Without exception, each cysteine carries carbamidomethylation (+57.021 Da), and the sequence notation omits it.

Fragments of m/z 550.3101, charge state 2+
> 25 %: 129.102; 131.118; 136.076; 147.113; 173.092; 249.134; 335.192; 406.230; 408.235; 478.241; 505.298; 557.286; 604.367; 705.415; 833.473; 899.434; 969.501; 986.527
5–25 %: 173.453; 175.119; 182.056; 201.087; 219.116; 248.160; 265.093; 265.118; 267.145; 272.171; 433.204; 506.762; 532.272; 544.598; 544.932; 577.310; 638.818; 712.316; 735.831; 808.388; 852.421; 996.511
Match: IH(+15.99)QTVVASTK [90%]
Elemental formula: C47H82N14O16; Calculated mass: 1098.6033 Da; Mass error: +2.1 ppm; Matched intensity: 54%; Backbone bonds with an ion: 9 of 9; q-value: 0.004; Source protein: Methyl-accepting chemotaxis protein (SMUL_1608, A0AA86ANW8); Position in protein: 111-120; Organism: Sulfurospirillum multivorans; Measured neutral mass: 1098.606 Da
Peak labels:
129.102 y1-H2O
147.113 y1
248.160 y2
249.134 b2-H2O
267.145 b2
335.192 y3
406.230 y4
408.235 y8-H2O 2+
478.241 b4-H2O
505.298 y5
577.310 b5-H2O
604.367 y6
705.415 y7
833.473 y8
969.501 y9-NH3
986.527 y9

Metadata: Species listed for the study: Sulfurospirillum multivorans and Sulfurospirillum cavolei NBRC 109482. The peptides result from digestion with trypsin. Acquisition details: instrument Orbitrap Fusion, fragmentation HCD.